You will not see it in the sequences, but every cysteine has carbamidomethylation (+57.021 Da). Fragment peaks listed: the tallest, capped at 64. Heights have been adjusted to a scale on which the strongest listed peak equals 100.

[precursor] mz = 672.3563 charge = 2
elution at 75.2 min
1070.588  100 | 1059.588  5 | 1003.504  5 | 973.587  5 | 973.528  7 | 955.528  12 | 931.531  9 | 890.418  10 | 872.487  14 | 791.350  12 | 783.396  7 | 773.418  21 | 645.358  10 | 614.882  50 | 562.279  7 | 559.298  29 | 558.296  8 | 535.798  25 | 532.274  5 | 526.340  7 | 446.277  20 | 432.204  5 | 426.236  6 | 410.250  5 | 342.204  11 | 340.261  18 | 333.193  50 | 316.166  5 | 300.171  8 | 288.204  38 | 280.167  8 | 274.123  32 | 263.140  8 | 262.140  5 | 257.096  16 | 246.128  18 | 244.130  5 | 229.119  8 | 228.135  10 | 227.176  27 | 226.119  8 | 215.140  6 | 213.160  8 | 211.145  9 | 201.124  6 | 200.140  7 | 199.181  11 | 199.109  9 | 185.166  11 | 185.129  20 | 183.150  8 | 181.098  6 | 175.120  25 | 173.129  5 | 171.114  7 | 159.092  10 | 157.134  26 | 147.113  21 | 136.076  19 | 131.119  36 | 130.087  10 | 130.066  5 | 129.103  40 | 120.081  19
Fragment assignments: 1070.588 = y9, 288.204 = y2, 274.123 = b2, 535.798 = y9^2+, 175.120 = y1, 773.418 = y6, 246.128 = a2, 872.487 = y7, 955.528 = y8-H2O, 645.358 = y5, 973.528 = y8, 426.236 = internal-PTVQ, 532.274 = y4
Top candidate: LCPTVQLEDIR (confidence 99%)
Monoisotopic mass: 1342.6915 Da
Matched intensity: 32%
Bond coverage: 8 of 10
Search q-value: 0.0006
Protein: Transient receptor potential cation channel subfamily V member 2 (TRPV2, Q9Y5S1)

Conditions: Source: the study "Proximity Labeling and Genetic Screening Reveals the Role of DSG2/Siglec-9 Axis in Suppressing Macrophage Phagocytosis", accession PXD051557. Species: Homo sapiens. The sample: strain: A375 melanoma cell line; material: cells; extract: streptavidin enrichment of biotinylated proteins. Peptides were produced with trypsin as the protease. Instrument: Q Exactive, HCD.